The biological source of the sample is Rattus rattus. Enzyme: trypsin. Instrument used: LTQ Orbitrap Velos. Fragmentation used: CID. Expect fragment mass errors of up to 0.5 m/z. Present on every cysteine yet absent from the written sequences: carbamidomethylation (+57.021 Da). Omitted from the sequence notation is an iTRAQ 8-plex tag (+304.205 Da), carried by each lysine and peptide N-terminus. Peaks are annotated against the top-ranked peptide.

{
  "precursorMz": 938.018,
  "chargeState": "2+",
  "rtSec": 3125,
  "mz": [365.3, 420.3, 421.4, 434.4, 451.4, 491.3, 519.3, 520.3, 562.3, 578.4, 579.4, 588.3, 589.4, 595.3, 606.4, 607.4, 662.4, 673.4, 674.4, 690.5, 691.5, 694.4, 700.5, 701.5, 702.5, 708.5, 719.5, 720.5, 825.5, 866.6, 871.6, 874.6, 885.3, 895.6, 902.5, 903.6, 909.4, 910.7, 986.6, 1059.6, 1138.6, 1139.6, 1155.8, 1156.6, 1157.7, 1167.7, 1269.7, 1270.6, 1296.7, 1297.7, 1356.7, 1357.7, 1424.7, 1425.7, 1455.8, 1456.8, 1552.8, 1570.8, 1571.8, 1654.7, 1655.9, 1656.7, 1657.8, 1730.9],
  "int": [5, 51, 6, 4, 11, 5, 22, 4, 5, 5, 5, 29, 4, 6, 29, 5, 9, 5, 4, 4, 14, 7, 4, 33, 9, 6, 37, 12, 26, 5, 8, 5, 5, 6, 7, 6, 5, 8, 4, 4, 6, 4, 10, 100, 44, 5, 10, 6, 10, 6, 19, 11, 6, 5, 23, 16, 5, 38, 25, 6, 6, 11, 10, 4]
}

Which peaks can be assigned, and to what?
420.3,b1
421.4,b1 13C
434.4,y1-NH3
451.4,y1
491.3,a2
519.3,b2
520.3,b2 13C
562.3,y2-NH3
578.4,a3
579.4,y2
588.3,b3-H2O
606.4,b3
607.4,b3 13C
690.5,y3-H2O
691.5,a4
701.5,b4-H2O
702.5,b4-H2O 13C
708.5,y3
719.5,b4
720.5,b4 13C
871.6,y4
903.6,b6
986.6,b7-H2O
1059.6,y6
1138.6,y7-H2O
1156.6,y7
1157.7,y7 13C
1167.7,b8
1269.7,y8
1270.6,y8 13C
1296.7,b9
1297.7,b9 13C
1356.7,y9
1357.7,y9 13C
1424.7,b10
1425.7,b10 13C
1455.8,y10
1456.8,y10 13C

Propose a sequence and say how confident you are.
DVSLPSTYEQK
Chance of being right: 0.99